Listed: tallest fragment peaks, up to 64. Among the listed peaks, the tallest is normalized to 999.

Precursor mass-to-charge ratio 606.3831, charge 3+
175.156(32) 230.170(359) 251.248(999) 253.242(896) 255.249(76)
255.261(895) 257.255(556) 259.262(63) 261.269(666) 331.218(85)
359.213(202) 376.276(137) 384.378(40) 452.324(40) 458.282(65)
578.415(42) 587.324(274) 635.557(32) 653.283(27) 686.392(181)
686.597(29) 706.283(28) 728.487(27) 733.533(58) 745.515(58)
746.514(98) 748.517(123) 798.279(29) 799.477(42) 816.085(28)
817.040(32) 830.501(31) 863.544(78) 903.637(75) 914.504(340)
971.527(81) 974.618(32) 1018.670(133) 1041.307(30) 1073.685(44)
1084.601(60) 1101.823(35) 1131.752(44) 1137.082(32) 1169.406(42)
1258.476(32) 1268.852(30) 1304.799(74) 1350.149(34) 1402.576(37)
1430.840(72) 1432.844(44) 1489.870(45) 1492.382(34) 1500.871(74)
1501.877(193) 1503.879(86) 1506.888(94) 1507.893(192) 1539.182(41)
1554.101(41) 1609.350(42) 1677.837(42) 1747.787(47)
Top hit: (tmt)-EVEVIDGIK(tmt)K(tmt) (prob. 0.99)
Mods: a TMT 6/10/11-plex tag on the N-terminus, a TMT 6/10/11-plex tag on K9 and a TMT 6/10/11-plex tag on K10 | Error: -0.2 ppm | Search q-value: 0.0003 | Protein's organism: Mytilus galloprovincialis | Neutral mass: 1816.127 Da | Residues whose order the peaks leave open: none
Peak identities: 230.17 is intact tag; 331.22 is a_1; 359.21 is b_1; 376.28 is y_1; 452.32 is y_4^2; 458.28 is b_2; 587.32 is b_3; 686.39 is b_4; 733.53 is y_2; 799.48 is b_5; 903.64 is y_4; 914.50 is b_6; 971.53 is b_7; 1018.67 is y_5; 1084.60 is b_8; 1131.75 is y_6

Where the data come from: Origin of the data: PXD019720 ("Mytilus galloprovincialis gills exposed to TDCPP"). The biological source of the sample is Mytilus galloprovincialis. Sample details: run type: fraction series; material: gills; mixed conditions: control, solvent control (acetone) and TDCPP 10 µg/L at 7 and 28 days; extract: high pH reversed-phase peptide fraction; fraction: fraction 4. Proteins were cut into peptides with trypsin. What were the spectra measured on? LTQ Orbitrap Elite.